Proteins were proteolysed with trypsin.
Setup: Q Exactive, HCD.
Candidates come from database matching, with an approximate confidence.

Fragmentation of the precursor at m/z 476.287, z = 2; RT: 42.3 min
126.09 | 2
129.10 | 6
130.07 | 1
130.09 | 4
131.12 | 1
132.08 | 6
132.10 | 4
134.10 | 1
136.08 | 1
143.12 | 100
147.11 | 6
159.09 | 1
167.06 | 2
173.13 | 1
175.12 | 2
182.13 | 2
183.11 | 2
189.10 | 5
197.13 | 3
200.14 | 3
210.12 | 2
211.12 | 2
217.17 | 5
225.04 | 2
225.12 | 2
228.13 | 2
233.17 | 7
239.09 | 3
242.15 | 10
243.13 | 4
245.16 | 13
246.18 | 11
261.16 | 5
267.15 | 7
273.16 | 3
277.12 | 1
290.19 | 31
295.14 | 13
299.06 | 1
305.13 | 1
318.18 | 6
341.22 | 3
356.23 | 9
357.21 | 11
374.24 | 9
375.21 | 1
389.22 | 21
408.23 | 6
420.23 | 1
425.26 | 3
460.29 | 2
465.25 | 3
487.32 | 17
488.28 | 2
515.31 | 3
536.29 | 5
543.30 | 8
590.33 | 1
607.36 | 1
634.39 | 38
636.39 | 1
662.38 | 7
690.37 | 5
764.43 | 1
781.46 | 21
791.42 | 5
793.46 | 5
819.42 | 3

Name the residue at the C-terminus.
That is lysine (K).

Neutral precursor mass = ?
Multiplying (m/z − 1.00728) by 2 gives a neutral mass of 950.559 Da.

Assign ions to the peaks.
129.10 [y1-H2O], 130.09 [y1-NH3], 143.12 [a1], 147.11 [y1], 200.14 [int. QV-CO], 228.13 [int. QV], 233.17 [int. FL-CO], 242.15 [int. LQ], 246.18 [y2], 261.16 [int. FL], 267.15 [int. FF-CO], 290.19 [a2], 295.14 [int. FF], 318.18 [b2], 341.22 [int. LQV], 356.23 [y3-H2O], 357.21 [y3-NH3], 374.24 [y3], 389.22 [int. FLQ], 408.23 [int. FFL], 465.25 [b3], 487.32 [y4], 488.28 [int. FLQV], 536.29 [int. FFLQ], 634.39 [y5], 764.43 [y6-NH3], 781.46 [y6]

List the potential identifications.
[+57.0215]-LFFLQVK - fairly high

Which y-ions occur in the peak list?
y1, y2, y3, y4, y5 and y6.

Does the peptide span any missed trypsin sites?
It has none.